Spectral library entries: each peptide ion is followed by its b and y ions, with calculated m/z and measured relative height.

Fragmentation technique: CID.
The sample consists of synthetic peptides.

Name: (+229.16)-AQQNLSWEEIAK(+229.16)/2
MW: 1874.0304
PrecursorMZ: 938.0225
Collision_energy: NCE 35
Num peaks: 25
301.21 9 b1
376.28 67 y1
429.27 28 b2
447.31 53 y2
557.32 24 b3
560.40 50 y3
602.84 1 y8++
659.86 2 y9++
671.37 64 b4
689.44 57 y4
723.89 3 y10++
784.45 67 b5
818.48 55 y5
871.48 58 b6
1004.56 56 y6
1057.56 29 b7
1091.59 100 y7
1186.61 58 b8
1204.68 30 y8
1315.65 69 b9
1318.72 44 y9
1428.73 56 b10
1446.78 23 y10
1499.77 66 b11
1574.84 33 y11

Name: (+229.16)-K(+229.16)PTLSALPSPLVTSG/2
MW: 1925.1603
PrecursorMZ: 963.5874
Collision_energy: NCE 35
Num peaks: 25
476.27 2 y5
573.32 11 y6
585.39 32 b7++
587.43 14 b1
633.91 3 b8++
677.43 17 b9++
725.96 2 b10++
757.41 23 y8
782.50 55 b11++
785.53 1 b3
832.03 64 b12++
870.49 7 y9
882.56 27 b13++
898.61 5 b4
926.07 5 b14++
941.53 2 y10
985.64 4 b5
1028.56 2 y11
1056.68 18 b6
1141.65 5 y12
1169.77 100 b7
1339.75 3 y14
1353.85 21 b9
1563.99 1 b11
1663.06 1 b12

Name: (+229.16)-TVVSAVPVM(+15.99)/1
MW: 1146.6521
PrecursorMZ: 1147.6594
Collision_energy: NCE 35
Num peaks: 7
430.29 3 b2
529.35 6 b3
616.39 7 b4
687.42 27 b5
786.49 100 b6
883.55 1 b7
982.61 12 b8

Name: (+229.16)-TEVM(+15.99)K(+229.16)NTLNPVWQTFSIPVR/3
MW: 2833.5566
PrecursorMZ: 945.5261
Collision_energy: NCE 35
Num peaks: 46
331.22 4 b1
359.72 1 y6++
371.24 21 y3
460.26 15 b2
484.32 7 y4
532.31 4 b5++
559.33 9 b3
567.31 3 y9++
571.36 11 y5
589.34 5 b6++
616.84 3 y10++
639.86 19 b7++
665.37 11 y11++
696.40 25 b8++
706.36 3 b4
718.42 17 y6
722.39 29 y12++
753.42 100 b9++
778.93 1 y13++
801.95 12 b10++
819.47 68 y7
829.46 3 y14++
851.48 45 b11++
886.48 4 y15++
947.53 7 y8
1008.55 15 b13++
1059.08 5 b14++
1063.62 5 b5
1065.11 8 y16++
1132.61 3 b15++
1133.61 60 y9
1138.62 7 y17++
1176.13 11 b16++
1177.67 8 b6
1188.16 5 y18++
1232.68 12 y10
1252.68 7 y19++
1278.71 1 b7
1329.73 77 y11
1330.73 67 b19++
1391.80 3 b8
1443.77 29 y12
1505.84 8 b9
1556.86 8 y13
1657.91 3 y14
1771.95 1 y15

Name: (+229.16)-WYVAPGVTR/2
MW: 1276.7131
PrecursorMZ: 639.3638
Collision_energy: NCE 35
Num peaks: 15
216.63 2 y4++
276.17 2 y2
416.25 53 b1
432.26 2 y4
529.31 33 y5
579.31 40 b2
600.35 38 y6
678.38 45 b3
699.41 43 y7
749.42 86 b4
846.47 1 b5
862.48 100 y8
903.49 13 b6
1002.56 21 b7
1103.61 14 b8

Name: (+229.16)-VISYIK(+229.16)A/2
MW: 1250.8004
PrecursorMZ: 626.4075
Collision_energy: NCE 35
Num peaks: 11
329.24 35 b1
442.32 25 b2
447.31 28 y2
529.35 18 b3
560.40 23 y3
581.88 100 b6++
692.42 14 b4
723.46 11 y4
805.50 13 b5
810.49 33 y5
923.58 54 y6

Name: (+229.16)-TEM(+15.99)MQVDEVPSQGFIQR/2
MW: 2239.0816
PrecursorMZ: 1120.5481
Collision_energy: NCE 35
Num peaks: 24
331.22 1 b1
416.26 2 y3
460.26 10 b2
563.33 1 y4
607.30 3 b3
620.35 7 y5
738.34 3 b4
748.41 2 y6
835.44 3 y7
866.39 8 b5
932.49 100 y8
965.46 9 b6
1031.56 28 y9
1080.49 45 b7
1160.61 64 y10
1209.53 20 b8
1275.63 24 y11
1308.60 39 b9
1374.70 12 y12
1502.76 6 y13
1620.74 2 b12
1633.80 6 y14
1780.84 4 y15
1909.88 2 y16

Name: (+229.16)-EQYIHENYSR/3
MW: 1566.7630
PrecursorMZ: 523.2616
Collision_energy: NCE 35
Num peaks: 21
175.12 6 y1
262.15 4 y2
359.21 8 b1
403.18 73 y6++
425.21 10 y3
450.74 58 b5++
459.73 9 y7++
487.27 41 b2
515.26 30 b6++
539.26 50 y4
541.26 3 y8++
572.29 22 b7++
605.29 6 y9++
650.33 94 b3
653.82 8 b8++
668.30 99 y5
697.33 11 b9++
763.42 100 b4
805.36 73 y6
900.48 2 b5
918.44 4 y7

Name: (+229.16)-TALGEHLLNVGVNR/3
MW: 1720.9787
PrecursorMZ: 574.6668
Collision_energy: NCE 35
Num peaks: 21
289.16 1 y2
388.23 2 y3
402.26 2 b2
419.73 100 b6++
445.25 18 y4
476.28 51 b7++
511.30 4 y9++
515.34 3 b3
532.82 12 b8++
544.32 9 y5
589.84 12 b9++
639.37 10 b10++
658.36 32 y6
660.87 2 y12++
667.89 6 b11++
701.40 31 b5
717.42 2 b12++
771.45 41 y7
774.44 3 b13++
838.46 6 b6
884.53 13 y8

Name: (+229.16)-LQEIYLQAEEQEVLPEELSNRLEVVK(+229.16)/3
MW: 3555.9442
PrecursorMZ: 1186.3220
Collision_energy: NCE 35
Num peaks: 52
343.25 7 b1
376.28 18 y1
471.31 17 b2
475.34 12 y2
486.82 3 y6++
543.85 2 y7++
574.41 15 y3
587.36 5 y8++
600.36 51 b3
643.90 24 y9++
703.46 7 y4
708.42 27 y10++
713.44 58 b4
816.54 11 y5
821.47 72 y12++
876.50 66 b5
878.01 45 y13++
927.55 34 y14++
972.64 3 y6
989.59 55 b6
992.07 13 y15++
1056.10 27 y16++
1086.68 6 y7
1117.65 68 b7
1120.62 32 y17++
1173.72 5 y8
1188.68 11 b8
1220.66 49 y19++
1284.69 25 y20++
1286.80 13 y9
1317.73 32 b9
1341.23 36 y21++
1371.21 18 b21++
1415.84 7 y10
1422.76 74 y22++
1427.76 10 b22++
1446.77 24 b10
1479.31 48 y23++
1492.28 39 b23++
1541.81 31 b24++
1543.83 21 y24++
1544.88 13 y11
1574.83 9 b11
1591.35 44 b25++
1607.86 21 y25++
1641.94 100 y12
1703.87 21 b12
1755.02 25 y13
1802.94 27 b13
1854.09 7 y14
1916.02 32 b14
1983.13 3 y15

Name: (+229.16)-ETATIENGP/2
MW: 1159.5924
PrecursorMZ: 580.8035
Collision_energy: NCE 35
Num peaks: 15
173.09 6 y2
287.14 10 y3
359.21 5 b1
416.18 14 y4
460.26 2 b2
529.26 7 y5
531.30 14 b3
630.31 4 y6
632.35 17 b4
701.35 2 y7
745.43 100 b5
802.39 2 y8
874.47 62 b6
988.51 27 b7
1045.54 27 b8

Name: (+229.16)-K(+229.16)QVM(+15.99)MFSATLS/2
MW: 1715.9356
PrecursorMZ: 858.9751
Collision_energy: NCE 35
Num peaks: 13
546.82 8 b5++
587.43 6 b1
620.35 28 b6++
663.87 33 b7++
699.39 53 b8++
715.49 3 b2
749.91 100 b9++
756.36 3 y7
806.45 53 b10++
814.56 8 b3
961.59 3 b4
1092.63 6 b5
1239.70 6 b6

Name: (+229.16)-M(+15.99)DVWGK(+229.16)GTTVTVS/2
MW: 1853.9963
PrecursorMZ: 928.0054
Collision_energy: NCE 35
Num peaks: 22
377.21 2 b1
492.23 13 b2
511.31 1 y8++
591.30 7 b3
596.33 8 b6++
624.84 3 b7++
675.37 9 b8++
682.39 1 y11++
725.89 33 b9++
739.91 1 y12++
775.43 60 b10++
777.38 8 b4
825.95 89 b11++
834.40 71 b5
875.48 100 b12++
1021.61 4 y8
1078.63 13 y9
1191.66 4 b6
1248.68 1 b7
1264.71 11 y10
1363.78 18 y11
1478.81 3 y12